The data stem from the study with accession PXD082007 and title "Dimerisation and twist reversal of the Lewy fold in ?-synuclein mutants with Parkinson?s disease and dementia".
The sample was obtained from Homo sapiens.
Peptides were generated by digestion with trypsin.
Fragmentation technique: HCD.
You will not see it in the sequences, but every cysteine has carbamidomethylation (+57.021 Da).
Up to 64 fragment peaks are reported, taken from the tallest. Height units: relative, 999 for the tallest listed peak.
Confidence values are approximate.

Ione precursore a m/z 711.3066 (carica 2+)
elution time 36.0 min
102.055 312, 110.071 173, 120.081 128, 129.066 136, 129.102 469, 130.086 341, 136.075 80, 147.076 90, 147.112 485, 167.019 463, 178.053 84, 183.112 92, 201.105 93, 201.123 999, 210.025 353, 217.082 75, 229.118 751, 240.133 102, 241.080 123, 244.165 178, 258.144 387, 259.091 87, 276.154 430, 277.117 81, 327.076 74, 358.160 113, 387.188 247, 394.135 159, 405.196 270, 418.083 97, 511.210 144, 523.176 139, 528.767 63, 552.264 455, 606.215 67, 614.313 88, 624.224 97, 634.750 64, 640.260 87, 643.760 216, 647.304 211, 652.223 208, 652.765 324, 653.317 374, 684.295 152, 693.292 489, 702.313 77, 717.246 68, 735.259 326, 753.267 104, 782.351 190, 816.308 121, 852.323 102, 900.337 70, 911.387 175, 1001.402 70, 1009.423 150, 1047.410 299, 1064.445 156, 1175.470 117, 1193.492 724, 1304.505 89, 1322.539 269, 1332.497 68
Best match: VEEH(ox)EETFEEK
ID confidence: fairly confident
Monoisotopic mass: 1420.5994 Da; Share of listed intensity explained: 64%; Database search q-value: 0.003; Protein: Neurofilament medium polypeptide (NEFM, P07197); Protein positions: 883-893
Marked peaks: 102.055 immonium E; 110.071 immonium H; 120.081 immonium F; 129.102 y1-H2O; 130.086 y1-NH3; 147.112 y1; 201.123 a2; 229.118 b2; 241.080 internal EE-H2O; 258.144 y2-H2O; 259.091 internal EE; 276.154 y2; 277.117 internal FE; 358.160 b3; 387.188 y3-H2O; 405.196 y3; 511.210 b4; 552.264 y4; 640.260 b5; 652.765 y10-H2O^2; 653.317 y5; 782.351 y6; 852.323 b7-H2O; 911.387 y7; 1047.410 y8-NH3; 1064.445 y8; 1175.470 y9-H2O; 1193.492 y9; 1304.505 y10-H2O; 1322.539 y10